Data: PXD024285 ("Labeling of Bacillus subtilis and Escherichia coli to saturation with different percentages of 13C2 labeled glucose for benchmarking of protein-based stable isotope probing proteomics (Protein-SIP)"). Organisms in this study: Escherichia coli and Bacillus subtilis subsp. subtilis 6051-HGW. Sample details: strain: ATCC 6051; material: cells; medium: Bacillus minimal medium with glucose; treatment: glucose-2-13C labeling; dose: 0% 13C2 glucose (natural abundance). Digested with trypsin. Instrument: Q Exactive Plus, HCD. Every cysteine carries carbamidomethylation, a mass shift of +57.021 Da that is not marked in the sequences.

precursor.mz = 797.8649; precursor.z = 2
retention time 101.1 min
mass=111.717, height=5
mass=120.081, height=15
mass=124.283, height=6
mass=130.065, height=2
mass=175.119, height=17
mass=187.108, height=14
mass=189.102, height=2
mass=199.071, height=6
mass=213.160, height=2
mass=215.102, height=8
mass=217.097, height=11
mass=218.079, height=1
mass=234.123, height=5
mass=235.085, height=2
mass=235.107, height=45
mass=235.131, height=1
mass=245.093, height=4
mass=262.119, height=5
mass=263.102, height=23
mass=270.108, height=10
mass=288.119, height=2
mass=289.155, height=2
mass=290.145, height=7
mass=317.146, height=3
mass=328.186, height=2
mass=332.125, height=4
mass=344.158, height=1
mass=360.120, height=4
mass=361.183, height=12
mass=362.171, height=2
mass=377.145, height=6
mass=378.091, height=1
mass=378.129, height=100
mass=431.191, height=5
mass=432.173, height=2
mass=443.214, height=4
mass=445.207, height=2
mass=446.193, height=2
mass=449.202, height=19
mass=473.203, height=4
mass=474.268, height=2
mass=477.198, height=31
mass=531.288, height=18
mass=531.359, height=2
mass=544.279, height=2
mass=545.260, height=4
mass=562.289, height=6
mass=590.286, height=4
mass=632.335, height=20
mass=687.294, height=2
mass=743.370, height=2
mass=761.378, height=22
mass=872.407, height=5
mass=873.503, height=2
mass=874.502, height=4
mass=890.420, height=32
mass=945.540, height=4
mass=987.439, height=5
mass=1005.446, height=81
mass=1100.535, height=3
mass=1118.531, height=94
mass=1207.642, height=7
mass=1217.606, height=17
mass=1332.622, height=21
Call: N(deam)FDVLDEETGLADR (confident)
Calculated monoisotopic mass: 1593.7158 Da; Mass error: -0.4 ppm; Matched intensity: 86%; Bond coverage: 12 of 13; Taxon: Bacillus subtilis; Neutral mass: 1593.715 Da; Order taken from the database: N1-F2
Interpreted peaks:
mass=111.717, height=5 ?
mass=120.081, height=15 immonium F
mass=124.283, height=6 ?
mass=130.065, height=2 ?
mass=175.119, height=17 y1
mass=187.108, height=14 int(DV-28)
mass=189.102, height=2 ?
mass=199.071, height=6 ?
mass=213.160, height=2 int(VL)
mass=215.102, height=8 int(DV)
mass=217.097, height=11 ?
mass=218.079, height=1 ?
mass=234.123, height=5 ?
mass=235.085, height=2 ?
mass=235.107, height=45 a2
mass=235.131, height=1 ?
mass=245.093, height=4 b2-18
mass=262.119, height=5 ?
mass=263.102, height=23 b2
mass=270.108, height=10 int(ETG-18)
mass=288.119, height=2 int(ETG)
mass=289.155, height=2 ?
mass=290.145, height=7 y2
mass=317.146, height=3 ?
mass=328.186, height=2 int(DVL)
mass=332.125, height=4 ?
mass=344.158, height=1 y3-17
mass=360.120, height=4 b3-18
mass=361.183, height=12 y3
mass=362.171, height=2 int(FDV)
mass=377.145, height=6 ?
mass=378.091, height=1 ?
mass=378.129, height=100 b3
mass=431.191, height=5 ?
mass=432.173, height=2 ?
mass=443.214, height=4 int(DVLD)
mass=445.207, height=2 ?
mass=446.193, height=2 ?
mass=449.202, height=19 a4
mass=473.203, height=4 ?
mass=474.268, height=2 y4
mass=477.198, height=31 b4
mass=531.288, height=18 y5
mass=531.359, height=2 ?
mass=544.279, height=2 ?
mass=545.260, height=4 ?
mass=562.289, height=6 a5
mass=590.286, height=4 b5
mass=632.335, height=20 y6
mass=687.294, height=2 b6-18
mass=743.370, height=2 y7-18
mass=761.378, height=22 y7
mass=872.407, height=5 y8-18
mass=873.503, height=2 ?
mass=874.502, height=4 ?
mass=890.420, height=32 y8
mass=945.540, height=4 ?
mass=987.439, height=5 y9-18
mass=1005.446, height=81 y9
mass=1100.535, height=3 ?
mass=1118.531, height=94 y10
mass=1207.642, height=7 ?
mass=1217.606, height=17 y11
mass=1332.622, height=21 y12